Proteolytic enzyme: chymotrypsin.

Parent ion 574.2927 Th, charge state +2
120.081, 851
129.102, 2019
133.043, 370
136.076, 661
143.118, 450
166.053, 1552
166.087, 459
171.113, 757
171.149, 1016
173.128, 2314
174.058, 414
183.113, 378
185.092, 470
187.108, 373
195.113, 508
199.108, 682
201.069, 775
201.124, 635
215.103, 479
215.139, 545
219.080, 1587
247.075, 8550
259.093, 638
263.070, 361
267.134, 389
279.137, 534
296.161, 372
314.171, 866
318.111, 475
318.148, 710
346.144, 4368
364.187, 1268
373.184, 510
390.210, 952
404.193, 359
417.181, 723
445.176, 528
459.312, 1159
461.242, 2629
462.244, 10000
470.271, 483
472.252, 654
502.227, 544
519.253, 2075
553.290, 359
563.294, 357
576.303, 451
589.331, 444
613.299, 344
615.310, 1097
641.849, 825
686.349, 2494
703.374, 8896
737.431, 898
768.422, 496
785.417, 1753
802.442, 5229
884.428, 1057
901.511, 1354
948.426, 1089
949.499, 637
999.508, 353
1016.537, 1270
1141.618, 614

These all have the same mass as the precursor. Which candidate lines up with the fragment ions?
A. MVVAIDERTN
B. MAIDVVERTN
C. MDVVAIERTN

It's C: MDVVAIERTN. Matched b and y ions: 3 for A, 3 for B and 8 for C.

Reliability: 0.99
What each peak is:
* 143.118 = int. VA-CO
* 171.113 = int. VA
* 187.108 = int. DV-CO
* 215.103 = int. DV
* 219.080 = a2+
* 247.075 = b2+
* 314.171 = int. DVV
* 318.148 = a3+
* 346.144 = b3+
* 373.184 = y3-NH3+
* 390.210 = y3+
* 470.271 = int. AIER
* 502.227 = y4-NH3+
* 519.253 = y4+
* 615.310 = y5-NH3+
* 686.349 = y6-NH3+
* 703.374 = y6+
* 785.417 = y7-NH3+
* 802.442 = y7+
* 901.511 = y8+
* 999.508 = y9-NH3+
* 1016.537 = y9+